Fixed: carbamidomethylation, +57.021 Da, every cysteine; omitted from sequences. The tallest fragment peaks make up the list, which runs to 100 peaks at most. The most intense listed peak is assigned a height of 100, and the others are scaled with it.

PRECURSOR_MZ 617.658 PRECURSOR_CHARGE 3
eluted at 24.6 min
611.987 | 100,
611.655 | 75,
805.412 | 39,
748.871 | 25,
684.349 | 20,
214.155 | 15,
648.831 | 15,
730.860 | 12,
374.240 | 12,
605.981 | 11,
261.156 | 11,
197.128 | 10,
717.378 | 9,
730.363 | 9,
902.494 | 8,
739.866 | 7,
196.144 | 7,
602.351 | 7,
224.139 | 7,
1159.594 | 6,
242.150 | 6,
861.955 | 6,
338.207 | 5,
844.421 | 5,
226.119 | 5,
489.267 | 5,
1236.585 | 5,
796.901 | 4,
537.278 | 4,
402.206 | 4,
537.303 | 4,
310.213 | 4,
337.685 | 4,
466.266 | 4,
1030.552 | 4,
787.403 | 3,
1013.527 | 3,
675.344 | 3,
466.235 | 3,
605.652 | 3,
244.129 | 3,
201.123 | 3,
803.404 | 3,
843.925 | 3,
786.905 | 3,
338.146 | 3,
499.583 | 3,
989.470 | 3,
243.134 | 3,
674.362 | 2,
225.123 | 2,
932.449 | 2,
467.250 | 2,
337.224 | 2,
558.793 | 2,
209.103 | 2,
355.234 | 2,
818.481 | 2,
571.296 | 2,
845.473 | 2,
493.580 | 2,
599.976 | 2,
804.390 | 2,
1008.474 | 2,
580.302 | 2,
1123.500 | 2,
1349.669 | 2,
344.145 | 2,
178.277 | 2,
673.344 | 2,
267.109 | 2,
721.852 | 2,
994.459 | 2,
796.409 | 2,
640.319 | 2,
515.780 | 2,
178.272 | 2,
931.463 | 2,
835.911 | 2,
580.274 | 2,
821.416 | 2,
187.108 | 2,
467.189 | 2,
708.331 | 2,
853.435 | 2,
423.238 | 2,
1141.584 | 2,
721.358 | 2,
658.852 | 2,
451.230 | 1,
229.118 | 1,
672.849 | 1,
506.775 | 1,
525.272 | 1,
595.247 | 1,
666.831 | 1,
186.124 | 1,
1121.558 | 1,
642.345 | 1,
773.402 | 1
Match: QLIEAHEQGKDIDLNK (secure)
Formula: C79H131N23O28
Calculated monoisotopic mass: 1849.9534 Da
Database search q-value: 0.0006
Measured neutral mass: 1849.952 Da
Order taken from the database: N15-K16
Explained peaks:
GK internal 186.124
DI-CO internal 201.123
AH internal 209.103
a2 214.155
b2-H2O 224.139
b2-NH3 225.123
DI internal 229.118
b2 242.150
IE internal 243.134
y2-NH3 244.129
y2 261.156
HE internal 267.109
b3-H2O 337.224
b6-H2O(2+) 337.685
EAH internal 338.146
b3-NH3 338.207
DID internal 344.145
b3 355.234
y3 374.240
b7-H2O(2+) 402.206
y7(2+) 423.238
IEAH internal 451.230
b8-H2O(2+) 466.235
b4-H2O 466.266
EAHE internal 467.189
b4-NH3 467.250
y4 489.267
y13(3+) 499.583
y9-H2O(2+) 506.775
y9(2+) 515.780
y14(3+) 537.278
b5-H2O 537.303
b10-H2O(2+) 558.793
y10-H2O(2+) 571.296
y10(2+) 580.302
y5 602.351
parent-H2O(3+) 611.655
parent-NH3(3+) 611.987
y11-NH3(2+) 640.319
y11(2+) 648.831
b12-H2O(2+) 672.849
b12-NH3(2+) 673.344
b6-H2O 674.362
b6-NH3 675.344
y12(2+) 684.349
y6 717.378
b13-H2O(2+) 730.363
b13-NH3(2+) 730.860
y13-H2O(2+) 739.866
y13(2+) 748.871
b14-H2O(2+) 786.905
b14-NH3(2+) 787.403
y14-H2O(2+) 796.409
y14-NH3(2+) 796.901
b7-H2O 803.404
b7-NH3 804.390
y14(2+) 805.412
b7 821.416
b15-H2O(2+) 843.925
b15-NH3(2+) 844.421
y7 845.473
y15-NH3(2+) 853.435
y15(2+) 861.955
y8 902.494
b8-H2O 931.463
b8-NH3 932.449
b9-NH3 989.470
y9-NH3 1013.527
y9 1030.552
y10-H2O 1141.584
y10 1159.594
y12-H2O 1349.669

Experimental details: Enzyme: trypsin. Acquisition instrument: Orbitrap Fusion Lumos.